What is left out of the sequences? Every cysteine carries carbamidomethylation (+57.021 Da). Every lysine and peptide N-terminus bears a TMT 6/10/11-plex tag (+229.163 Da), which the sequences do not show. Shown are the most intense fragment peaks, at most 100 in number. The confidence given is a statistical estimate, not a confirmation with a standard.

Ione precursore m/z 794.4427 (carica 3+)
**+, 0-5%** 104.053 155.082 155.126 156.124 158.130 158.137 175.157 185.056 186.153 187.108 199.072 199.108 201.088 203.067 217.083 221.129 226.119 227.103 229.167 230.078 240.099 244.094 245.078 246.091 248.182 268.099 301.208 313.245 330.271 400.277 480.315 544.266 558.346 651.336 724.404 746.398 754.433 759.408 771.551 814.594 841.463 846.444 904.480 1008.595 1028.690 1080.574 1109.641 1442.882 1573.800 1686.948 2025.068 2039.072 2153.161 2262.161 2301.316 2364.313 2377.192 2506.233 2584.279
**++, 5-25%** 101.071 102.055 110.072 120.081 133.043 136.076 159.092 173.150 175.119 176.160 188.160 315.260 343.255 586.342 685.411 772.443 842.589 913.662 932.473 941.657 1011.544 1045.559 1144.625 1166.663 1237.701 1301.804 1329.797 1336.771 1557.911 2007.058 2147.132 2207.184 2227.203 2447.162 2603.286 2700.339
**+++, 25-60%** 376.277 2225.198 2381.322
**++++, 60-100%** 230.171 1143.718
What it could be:
1) LGGEVSCLVAGTKCDK: confident, 99%
Modified residues: only the fixed ones | Calculated monoisotopic mass: 2380.3063 Da | Precursor mass error: -0.0 ppm | Explained intensity: 40% | Cleavages seen: 13 of 15 | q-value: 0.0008 | Species: Homo sapiens | Neutral mass: 2380.306 Da
Fragment assignments:
102.06	imm. E
133.04	imm. C(cam)
230.17	tag ion
315.26	a1
343.26	b1
376.28	y1
400.28	b2
558.35	a4
586.34	b4
651.34	y3
685.41	b5
754.43	b6-H2O
772.44	b6
904.48	a7
932.47	b7
1008.60	y4
1045.56	b8
1109.64	y5
1144.63	b9
1166.66	y6
1237.70	y7
1336.77	y8
2039.07	y15
2381.32	prec

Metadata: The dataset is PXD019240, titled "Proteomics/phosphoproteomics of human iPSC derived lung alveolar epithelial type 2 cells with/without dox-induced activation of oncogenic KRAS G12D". The specimen is from Homo sapiens. Sample details: strain: iPSC line with NKX2-1 GFP and SFTPC tdTomato reporters; material: iPSC-derived alveolar epithelial type 2 cells; genotype: doxycycline-inducible KRAS G12D in AAVS1; extract: whole proteome; tmt mix: doxycycline vs vehicle. enzyme=trypsin. Measurements were performed with Q Exactive HF-X as the instrument. The software merged each recognised isotope cluster into one peak at charge 1.